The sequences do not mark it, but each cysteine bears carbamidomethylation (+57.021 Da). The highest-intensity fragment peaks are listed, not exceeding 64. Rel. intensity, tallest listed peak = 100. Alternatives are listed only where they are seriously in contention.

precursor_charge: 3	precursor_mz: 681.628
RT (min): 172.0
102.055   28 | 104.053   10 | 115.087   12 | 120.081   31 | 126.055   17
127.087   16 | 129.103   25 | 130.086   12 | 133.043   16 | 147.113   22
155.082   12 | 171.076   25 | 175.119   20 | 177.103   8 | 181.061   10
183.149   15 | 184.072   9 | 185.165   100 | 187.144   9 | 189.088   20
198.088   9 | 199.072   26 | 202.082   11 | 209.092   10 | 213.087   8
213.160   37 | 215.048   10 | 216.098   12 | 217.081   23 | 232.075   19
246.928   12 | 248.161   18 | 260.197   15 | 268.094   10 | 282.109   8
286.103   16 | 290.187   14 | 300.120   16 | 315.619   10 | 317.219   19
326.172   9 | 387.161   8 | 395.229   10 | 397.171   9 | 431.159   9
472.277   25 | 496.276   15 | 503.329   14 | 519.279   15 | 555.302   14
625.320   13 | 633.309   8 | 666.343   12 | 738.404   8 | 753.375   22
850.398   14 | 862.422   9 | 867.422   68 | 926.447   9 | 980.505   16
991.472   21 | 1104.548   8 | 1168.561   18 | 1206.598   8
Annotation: y1 147.113, y2 248.161, y3 395.229, y4 496.276, y5 625.320, y6 738.404, y10 1168.561, y11^2+ 633.309, b2 232.075, y1-H2O 129.103, y1-NH3 130.086, Imm-E 102.055, Imm-M 104.053, Imm-F 120.081, Imm-C(cam) 133.043
Interpretation: ACNSAGCGPPSDMIETFTK 0.99
PTMs: only the fixed ones | Chemical formula: C83H131N23O31S3 | Theoretical neutral mass: 2041.8543 Da | Bond coverage: 9 of 18 | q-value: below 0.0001 | Species: Felis catus | Observed mass: 2041.862 Da | Order not fixed by the main ion series: A1-C2, N3-G8, P10-M13
Probably co-isolated: ESSESTNTTIEDEDTKVR/3 at m/z 680.98, with y1 175.119, b2 217.081, y4 503.329, y7 862.422, y8 991.472, y9 1104.548

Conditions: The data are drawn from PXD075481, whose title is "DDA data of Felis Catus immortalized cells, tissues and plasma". The origin of the sample is Felis catus. The enzyme used for digestion was trypsin. Acquisition: HCD on Q Exactive HF.